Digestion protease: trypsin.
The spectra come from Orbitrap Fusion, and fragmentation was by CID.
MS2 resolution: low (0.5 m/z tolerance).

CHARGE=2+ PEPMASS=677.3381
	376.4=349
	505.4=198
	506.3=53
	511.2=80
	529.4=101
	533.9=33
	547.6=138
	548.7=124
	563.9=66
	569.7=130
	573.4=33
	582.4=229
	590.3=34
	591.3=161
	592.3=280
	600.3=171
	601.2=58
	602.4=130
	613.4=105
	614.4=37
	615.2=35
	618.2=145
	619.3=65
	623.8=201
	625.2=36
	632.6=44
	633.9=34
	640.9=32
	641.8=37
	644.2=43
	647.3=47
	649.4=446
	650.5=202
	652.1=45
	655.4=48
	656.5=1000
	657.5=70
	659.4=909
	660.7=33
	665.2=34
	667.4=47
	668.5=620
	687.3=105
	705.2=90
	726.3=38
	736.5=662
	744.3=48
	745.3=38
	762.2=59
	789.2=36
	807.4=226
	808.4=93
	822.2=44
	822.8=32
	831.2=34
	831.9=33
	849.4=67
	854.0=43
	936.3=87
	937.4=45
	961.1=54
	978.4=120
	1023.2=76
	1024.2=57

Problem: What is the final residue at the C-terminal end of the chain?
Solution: Lysine, i.e. K.

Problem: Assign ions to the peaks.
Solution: 376.4 -> y1 | 505.4 -> y2 | 506.3 -> y2 isotope | 529.4 -> b6-H2O | 591.3 -> y10^2+ | 592.3 -> y3 | 600.3 -> b7-H2O | 601.2 -> b7-H2O isotope | 618.2 -> b7 | 619.3 -> b7 isotope | 649.4 -> y4 | 650.5 -> y4 isotope | 668.5 -> precursor-H2O^2+ | 687.3 -> b8-H2O | 705.2 -> b8 | 736.5 -> y5 | 744.3 -> b9-H2O | 807.4 -> y6 | 808.4 -> y6 isotope | 849.4 -> b10 | 936.3 -> y7 | 937.4 -> y7 isotope | 978.4 -> b11

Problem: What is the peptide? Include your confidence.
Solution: TASASEASGSEK[TMT6plex] (prob. 0.99)

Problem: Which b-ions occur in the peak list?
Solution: b7, b8, b10 and b11.